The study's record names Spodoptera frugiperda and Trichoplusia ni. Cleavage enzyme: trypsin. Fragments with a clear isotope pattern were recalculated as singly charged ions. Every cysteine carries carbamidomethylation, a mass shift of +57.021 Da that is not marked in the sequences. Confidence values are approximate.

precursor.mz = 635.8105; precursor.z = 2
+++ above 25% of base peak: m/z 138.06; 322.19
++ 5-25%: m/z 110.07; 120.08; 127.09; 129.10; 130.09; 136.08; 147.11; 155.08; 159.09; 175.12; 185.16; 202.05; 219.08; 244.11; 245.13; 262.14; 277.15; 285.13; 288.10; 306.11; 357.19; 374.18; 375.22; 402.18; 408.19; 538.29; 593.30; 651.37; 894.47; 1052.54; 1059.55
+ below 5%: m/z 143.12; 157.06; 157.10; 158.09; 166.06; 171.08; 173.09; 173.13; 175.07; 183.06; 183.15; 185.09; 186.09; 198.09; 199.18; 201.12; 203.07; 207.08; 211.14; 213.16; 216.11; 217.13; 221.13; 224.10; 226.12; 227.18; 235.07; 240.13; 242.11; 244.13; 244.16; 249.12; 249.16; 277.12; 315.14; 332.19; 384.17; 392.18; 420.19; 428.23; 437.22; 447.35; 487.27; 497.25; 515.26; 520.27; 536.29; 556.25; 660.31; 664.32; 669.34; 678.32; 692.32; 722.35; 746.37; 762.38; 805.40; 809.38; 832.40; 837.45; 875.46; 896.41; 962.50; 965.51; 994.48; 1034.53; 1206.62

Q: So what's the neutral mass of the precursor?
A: 1269.606 Da, found by subtracting 1.00728 from the m/z and multiplying the difference by 2.

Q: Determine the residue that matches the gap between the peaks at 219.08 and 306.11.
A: Observed difference: 87.03. Matching residue: serine (S). Residue mass: 87.03.

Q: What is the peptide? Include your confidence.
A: AM[+15.9949]SAGWIYLDK (confident)

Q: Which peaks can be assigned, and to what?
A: 129.10 y1-H2O, 130.09 y1-NH3, 136.08 imm Y, 147.11 y1, 155.08 b2-CH4SO, 159.09 imm W, 219.08 b2, 242.11 b3-CH4SO, 244.13 y2-H2O, 262.14 y2, 288.10 b3-H2O, 306.11 b3, 315.14 internal AGW, 357.19 internal GWI, 375.22 y3, 392.18 internal YLD, 402.18 internal SAGW, 428.23 internal AGWI, 538.29 y4, 556.25 b6-CH4SO, 651.37 y5, 669.34 b7-CH4SO, 832.40 b8-CH4SO, 837.45 y6, 894.47 y7, 965.51 y8, 1034.53 y9-H2O, 1052.54 y9

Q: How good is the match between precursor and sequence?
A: Taking 635.8105 as the calculated m/z, the error equals +0.1 ppm.

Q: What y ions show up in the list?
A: y1, y2, y3, y4, y5, y6, y7, y8 and y9.